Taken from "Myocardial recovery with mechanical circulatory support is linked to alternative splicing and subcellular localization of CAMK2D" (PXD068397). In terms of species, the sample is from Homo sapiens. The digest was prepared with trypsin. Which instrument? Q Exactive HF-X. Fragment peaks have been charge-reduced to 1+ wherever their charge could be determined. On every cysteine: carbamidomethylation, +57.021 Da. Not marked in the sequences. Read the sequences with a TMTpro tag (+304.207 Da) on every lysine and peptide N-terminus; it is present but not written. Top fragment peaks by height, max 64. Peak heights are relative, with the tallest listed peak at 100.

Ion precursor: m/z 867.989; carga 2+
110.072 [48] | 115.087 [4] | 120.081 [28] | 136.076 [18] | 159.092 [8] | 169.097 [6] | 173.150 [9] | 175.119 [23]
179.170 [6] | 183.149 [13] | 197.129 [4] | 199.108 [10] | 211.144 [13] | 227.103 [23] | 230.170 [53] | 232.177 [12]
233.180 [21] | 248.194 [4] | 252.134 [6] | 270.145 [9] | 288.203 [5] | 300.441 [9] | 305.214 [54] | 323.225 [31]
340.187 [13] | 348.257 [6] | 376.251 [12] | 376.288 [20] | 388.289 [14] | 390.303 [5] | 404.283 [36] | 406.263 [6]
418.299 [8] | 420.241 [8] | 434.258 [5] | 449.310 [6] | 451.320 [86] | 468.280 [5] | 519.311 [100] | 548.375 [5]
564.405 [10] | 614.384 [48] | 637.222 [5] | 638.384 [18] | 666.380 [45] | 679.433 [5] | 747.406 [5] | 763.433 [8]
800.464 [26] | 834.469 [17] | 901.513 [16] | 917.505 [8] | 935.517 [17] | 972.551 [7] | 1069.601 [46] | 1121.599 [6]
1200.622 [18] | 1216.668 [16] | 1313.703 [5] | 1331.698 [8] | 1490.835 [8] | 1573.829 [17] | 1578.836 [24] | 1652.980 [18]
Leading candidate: VDFPATWYK
Probability: 99%
Close rivals: none close
PTMs: only the fixed ones | Molecular formula: C72[13C]14H125N13[15N]4O20 | Monoisotopic mass: 1733.9638 Da | Cleavages seen: 8 of 8 | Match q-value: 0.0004 | From protein: Obscurin-like protein 1 (OBSL1, O75147) | Location: 743-751 | Species: Homo sapiens | Neutral mass: 1733.963 Da | Order not shown by the fragments: none
What each peak is: y1 at 451.32, y2 at 614.38, y3 at 800.46, y4 at 901.51, y5 at 972.55, y6 at 1069.60, y7 at 1216.67, y8 at 1331.70, b1 at 404.28, b2 at 519.31, b3 at 666.38, b4 at 763.43, b5 at 834.47, b6 at 935.52, b7 at 1121.60, b6-H2O at 917.51, a1 at 376.29, a3 at 638.38, internal PA at 169.10, internal PAT-H2O at 252.13, internal PAT at 270.15, imm. F at 120.08, imm. Y at 136.08, imm. W at 159.09, intact tag at 305.21